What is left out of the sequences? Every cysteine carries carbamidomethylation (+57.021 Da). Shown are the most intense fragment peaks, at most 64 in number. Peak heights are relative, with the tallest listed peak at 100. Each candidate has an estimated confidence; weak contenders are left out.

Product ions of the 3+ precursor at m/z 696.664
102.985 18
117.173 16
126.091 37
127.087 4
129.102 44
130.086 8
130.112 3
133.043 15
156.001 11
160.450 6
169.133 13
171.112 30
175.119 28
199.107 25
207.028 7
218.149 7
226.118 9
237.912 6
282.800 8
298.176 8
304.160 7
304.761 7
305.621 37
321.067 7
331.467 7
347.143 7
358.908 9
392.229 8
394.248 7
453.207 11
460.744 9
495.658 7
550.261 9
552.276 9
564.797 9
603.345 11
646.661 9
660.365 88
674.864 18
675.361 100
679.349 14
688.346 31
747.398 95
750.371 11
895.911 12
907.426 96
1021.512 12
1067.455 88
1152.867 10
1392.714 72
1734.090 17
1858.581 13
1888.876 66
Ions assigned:
* 126.091 = K(ac)-NH3 immonium
* 133.043 = C(cam) immonium
* 171.112 = a2+
* 175.119 = y1+
* 199.107 = b2+
* 298.176 = b3+
* 304.160 = y2+
* 321.067 = int. CC
* 453.207 = int. VSEH
* 550.261 = int. PVSEH
* 603.345 = y5+
* 660.365 = y6+
* 747.398 = y7+
* 750.371 = b7+
* 895.911 = y15++
* 907.426 = y8+
* 1067.455 = y9+
Proposed sequence: TPVSEHVTK(+42.01)CCSGSLVER - 99%
Mods: acetylation on K9 | Calculated mass: 2086.9776 Da | Intensity explained: 47% | Organism: Mus musculus | Neutral mass: 2086.970 Da

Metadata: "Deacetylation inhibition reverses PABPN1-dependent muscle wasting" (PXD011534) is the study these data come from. The origin of the sample is Mus musculus. The sample: genotype: PABPN1 knockdown (shRNA); extract: acetyl-lysine peptide enrichment. The protein sample was treated with trypsin for digestion. Mass spectrometer used: Q Exactive.